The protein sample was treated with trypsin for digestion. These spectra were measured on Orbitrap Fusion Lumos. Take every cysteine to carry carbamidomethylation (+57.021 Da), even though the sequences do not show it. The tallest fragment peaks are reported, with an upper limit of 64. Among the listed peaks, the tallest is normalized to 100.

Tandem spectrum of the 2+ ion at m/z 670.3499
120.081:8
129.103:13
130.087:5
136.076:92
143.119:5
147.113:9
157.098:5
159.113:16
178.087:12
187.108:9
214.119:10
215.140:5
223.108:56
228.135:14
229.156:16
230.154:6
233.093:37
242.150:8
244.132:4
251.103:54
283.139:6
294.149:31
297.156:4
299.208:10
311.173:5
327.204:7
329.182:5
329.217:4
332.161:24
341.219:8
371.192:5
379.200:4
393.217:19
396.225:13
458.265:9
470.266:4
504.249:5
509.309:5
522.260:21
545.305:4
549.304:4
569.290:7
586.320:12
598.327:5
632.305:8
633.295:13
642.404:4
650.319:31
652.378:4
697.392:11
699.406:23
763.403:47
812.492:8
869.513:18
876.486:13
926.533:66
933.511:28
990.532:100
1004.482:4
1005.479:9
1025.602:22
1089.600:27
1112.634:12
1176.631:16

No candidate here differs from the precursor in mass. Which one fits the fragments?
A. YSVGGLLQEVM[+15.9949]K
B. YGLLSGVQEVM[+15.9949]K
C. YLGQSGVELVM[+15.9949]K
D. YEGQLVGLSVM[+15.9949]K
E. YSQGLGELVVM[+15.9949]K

A, i.e. YSVGGLLQEVM[+15.9949]K. For the b and y ions, the match counts are 13 for A, 6 for B, 5 for C, 4 for D and 8 for E.

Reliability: very strong, 99%
Fragment annotation:
- y1-H2O, 129.10
- y1-NH3, 130.09
- imm. Y, 136.08
- y1, 147.11
- internal-VG, 157.10
- internal-SV-CO, 159.11
- internal-SV, 187.11
- internal-VGG, 214.12
- a2, 223.11
- internal-GGL, 228.14
- b2-H2O, 233.09
- internal-LQ, 242.15
- internal-SVG, 244.13
- b2, 251.10
- y2, 294.15
- internal-VGGL, 327.20
- y3-CH4SO, 329.22
- b3-H2O, 332.16
- internal-GGLL, 341.22
- internal-LQE, 371.19
- y3, 393.22
- y4-CH4SO, 458.27
- internal-LQEV, 470.27
- y4-H2O, 504.25
- y4, 522.26
- y10(2+), 545.31
- y5-CH4SO, 586.32
- y5-H2O, 632.31
- y5-NH3, 633.30
- y5, 650.32
- y6-CH4SO, 699.41
- y6, 763.40
- y7-CH4SO, 812.49
- y8-CH4SO, 869.51
- y7, 876.49
- y9-CH4SO, 926.53
- y8, 933.51
- y9, 990.53
- y10-CH4SO, 1025.60
- y10, 1089.60
- y11-CH4SO, 1112.63
- y11, 1176.63